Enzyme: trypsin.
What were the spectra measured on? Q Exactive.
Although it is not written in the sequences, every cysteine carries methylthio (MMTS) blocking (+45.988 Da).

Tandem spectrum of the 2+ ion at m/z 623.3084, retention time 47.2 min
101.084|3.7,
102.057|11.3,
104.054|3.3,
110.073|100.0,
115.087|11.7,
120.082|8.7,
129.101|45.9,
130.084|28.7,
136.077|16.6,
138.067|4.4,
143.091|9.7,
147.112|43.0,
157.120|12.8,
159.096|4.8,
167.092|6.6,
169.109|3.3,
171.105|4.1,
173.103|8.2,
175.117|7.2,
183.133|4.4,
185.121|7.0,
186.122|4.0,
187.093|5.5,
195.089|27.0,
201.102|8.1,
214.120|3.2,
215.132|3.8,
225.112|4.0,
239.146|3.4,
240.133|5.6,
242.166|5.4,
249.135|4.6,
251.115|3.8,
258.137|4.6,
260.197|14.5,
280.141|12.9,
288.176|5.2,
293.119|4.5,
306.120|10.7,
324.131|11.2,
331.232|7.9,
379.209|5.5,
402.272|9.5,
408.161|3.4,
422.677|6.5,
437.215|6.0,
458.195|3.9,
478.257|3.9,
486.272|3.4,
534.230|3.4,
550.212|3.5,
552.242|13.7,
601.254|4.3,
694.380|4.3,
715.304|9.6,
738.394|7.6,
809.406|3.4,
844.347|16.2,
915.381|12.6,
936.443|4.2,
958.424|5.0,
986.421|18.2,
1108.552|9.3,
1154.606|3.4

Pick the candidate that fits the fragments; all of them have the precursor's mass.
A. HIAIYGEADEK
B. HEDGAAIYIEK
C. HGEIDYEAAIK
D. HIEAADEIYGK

Answer C: HGEIDYEAAIK.

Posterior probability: 0.99
Fragment assignments:
| m/z | ion |
|---|---|
| 102.057 | imm E |
| 110.073 | imm H |
| 129.101 | y(1)-H2O |
| 136.077 | imm Y |
| 147.112 | y(1) |
| 167.092 | a(2) |
| 195.089 | b(2) |
| 260.197 | y(2) |
| 306.120 | b(3)-H2O |
| 324.131 | b(3) |
| 331.232 | y(3) |
| 402.272 | y(4) |
| 422.677 | b(7)^2 |
| 437.215 | b(4) |
| 458.195 | b(8)^2 |
| 534.230 | b(5)-H2O |
| 552.242 | b(5) |
| 694.380 | y(6) |
| 715.304 | b(6) |
| 809.406 | y(7) |
| 844.347 | b(7) |
| 915.381 | b(8) |
| 958.424 | a(9) |
| 986.421 | b(9) |
| 1108.552 | y(10) |